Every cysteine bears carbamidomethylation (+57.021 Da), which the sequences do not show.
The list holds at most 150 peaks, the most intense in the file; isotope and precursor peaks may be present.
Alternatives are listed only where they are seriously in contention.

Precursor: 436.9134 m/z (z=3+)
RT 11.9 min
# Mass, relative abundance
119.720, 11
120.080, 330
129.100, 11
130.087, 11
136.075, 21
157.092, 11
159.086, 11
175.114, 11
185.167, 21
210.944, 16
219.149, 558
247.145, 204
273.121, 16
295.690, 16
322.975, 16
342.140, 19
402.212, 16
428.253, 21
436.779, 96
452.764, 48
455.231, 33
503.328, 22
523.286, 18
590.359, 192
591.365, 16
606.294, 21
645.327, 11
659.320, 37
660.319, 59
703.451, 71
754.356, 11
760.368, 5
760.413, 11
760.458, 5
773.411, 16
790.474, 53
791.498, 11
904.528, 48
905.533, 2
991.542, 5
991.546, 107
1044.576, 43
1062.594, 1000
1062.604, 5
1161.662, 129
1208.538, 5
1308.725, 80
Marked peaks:
m/z 503.328: y4
m/z 590.359: y5 +S
m/z 295.690: y5^2
m/z 703.451: y6 +I
m/z 790.474: y7 +S
m/z 904.528: y8 +N
m/z 452.764: y8^2
m/z 991.546: y9 +S
m/z 1062.594: y10 +A
m/z 1161.662: y11 +V
m/z 247.145: b2 +FV
m/z 606.294: b6
m/z 1044.576: y10-H2O
m/z 523.286: y10-NH3^2
m/z 219.149: a2
m/z 1308.725: precursor
m/z 273.121: internal ASN
m/z 120.080: imm(F)
m/z 591.365: y5 M+1
m/z 905.533: y8 M+1
Shortlist:
1) FVASNSISSIKR [very strong]
Molecular formula: C57H97N17O18
Calculated monoisotopic mass: 1307.7197 Da
Mass error: -1.1 ppm
Cleavages seen: 8 of 11
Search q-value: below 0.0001
Residues the ladder does not order: S9-R12

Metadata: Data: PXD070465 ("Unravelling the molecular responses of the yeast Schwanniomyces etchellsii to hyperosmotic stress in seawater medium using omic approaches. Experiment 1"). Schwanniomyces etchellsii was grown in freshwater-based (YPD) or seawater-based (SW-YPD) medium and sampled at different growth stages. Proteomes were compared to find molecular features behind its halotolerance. The sample: organism: Schwanniomyces etchellsii; strain: CECT 11406; material: yeast cells. Protease used: trypsin. The mass spectrometer used for acquisition was TripleTOF 6600+.